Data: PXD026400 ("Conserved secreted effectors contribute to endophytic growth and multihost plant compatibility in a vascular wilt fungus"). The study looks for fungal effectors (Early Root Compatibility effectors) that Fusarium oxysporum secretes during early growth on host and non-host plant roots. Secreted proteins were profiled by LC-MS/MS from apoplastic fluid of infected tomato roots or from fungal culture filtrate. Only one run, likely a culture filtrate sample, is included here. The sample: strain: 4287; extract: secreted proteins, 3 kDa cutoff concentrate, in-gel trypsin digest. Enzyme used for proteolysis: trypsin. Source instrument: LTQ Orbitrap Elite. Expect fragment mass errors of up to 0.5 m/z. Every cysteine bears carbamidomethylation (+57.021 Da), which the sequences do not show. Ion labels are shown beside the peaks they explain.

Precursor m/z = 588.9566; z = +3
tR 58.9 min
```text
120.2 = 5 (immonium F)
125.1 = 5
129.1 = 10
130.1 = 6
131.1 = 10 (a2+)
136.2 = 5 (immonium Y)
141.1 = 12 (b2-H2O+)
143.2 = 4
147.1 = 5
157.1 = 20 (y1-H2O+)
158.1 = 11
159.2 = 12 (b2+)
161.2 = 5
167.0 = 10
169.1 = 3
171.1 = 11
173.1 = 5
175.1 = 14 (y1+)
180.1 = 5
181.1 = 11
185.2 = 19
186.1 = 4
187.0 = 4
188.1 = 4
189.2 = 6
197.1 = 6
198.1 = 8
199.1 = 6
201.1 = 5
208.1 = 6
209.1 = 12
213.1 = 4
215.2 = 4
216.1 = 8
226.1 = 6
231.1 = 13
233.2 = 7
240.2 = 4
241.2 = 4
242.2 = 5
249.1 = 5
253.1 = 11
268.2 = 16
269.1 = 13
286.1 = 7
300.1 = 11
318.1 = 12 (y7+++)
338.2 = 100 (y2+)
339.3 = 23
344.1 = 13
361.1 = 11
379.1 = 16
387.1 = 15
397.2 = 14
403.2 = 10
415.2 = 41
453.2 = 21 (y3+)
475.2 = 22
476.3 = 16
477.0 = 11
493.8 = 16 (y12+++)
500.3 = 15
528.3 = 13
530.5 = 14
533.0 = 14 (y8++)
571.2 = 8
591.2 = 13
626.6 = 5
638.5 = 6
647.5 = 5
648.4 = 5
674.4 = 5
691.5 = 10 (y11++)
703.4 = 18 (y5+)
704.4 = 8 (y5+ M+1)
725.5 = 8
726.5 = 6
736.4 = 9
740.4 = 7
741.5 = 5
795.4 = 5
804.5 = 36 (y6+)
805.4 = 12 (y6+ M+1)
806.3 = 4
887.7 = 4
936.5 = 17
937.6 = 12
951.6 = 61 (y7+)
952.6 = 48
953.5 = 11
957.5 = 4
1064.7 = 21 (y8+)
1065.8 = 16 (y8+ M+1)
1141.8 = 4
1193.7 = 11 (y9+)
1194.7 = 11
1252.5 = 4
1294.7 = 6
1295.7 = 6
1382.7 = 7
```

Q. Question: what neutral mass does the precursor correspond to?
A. (m/z − 1.00728) × 3 = 1763.848 Da.

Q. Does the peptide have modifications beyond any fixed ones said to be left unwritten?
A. Modifications to report: none.

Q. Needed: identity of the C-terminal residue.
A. That is arginine (R).

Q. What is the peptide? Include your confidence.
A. ASQPSTEIFTLHDYR, probability 0.99

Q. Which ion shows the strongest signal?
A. m/z 338.2 = y2+; the last 2 residues (YR), charge 1+.